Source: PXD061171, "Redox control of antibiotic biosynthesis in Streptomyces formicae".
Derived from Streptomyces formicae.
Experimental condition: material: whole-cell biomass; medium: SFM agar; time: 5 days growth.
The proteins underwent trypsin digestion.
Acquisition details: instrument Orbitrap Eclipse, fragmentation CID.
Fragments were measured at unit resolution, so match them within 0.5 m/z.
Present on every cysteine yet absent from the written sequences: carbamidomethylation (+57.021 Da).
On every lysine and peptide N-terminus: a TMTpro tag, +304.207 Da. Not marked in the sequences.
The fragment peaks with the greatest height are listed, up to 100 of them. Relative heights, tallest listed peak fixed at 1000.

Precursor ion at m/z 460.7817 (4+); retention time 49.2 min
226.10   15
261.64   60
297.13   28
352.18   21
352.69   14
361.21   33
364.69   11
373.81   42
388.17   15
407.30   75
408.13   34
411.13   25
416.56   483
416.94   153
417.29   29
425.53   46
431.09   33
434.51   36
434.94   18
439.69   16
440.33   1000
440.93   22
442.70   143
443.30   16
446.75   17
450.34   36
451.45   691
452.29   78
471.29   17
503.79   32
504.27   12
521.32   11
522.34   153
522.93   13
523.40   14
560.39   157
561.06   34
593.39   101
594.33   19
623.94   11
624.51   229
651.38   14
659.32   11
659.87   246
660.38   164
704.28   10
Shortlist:
1. GLTGHHVLQAAK, probability 0.90
Chemical formula: C70[13C]14H140N20[15N]4O21
Calculated monoisotopic mass: 1839.0976 Da
Mass error: +0.1 ppm
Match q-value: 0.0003
What each peak is: b10+++ 440.33; y1+ 451.45; b9+++ 416.56; b10++ 659.87; b9++ 624.51; b8++ 560.39; y2+ 522.34; y3+ 593.39; y1+ 13C 452.29; y2++ 261.64; y4++ 361.21; b7++ 503.79; y3+ 13C 594.33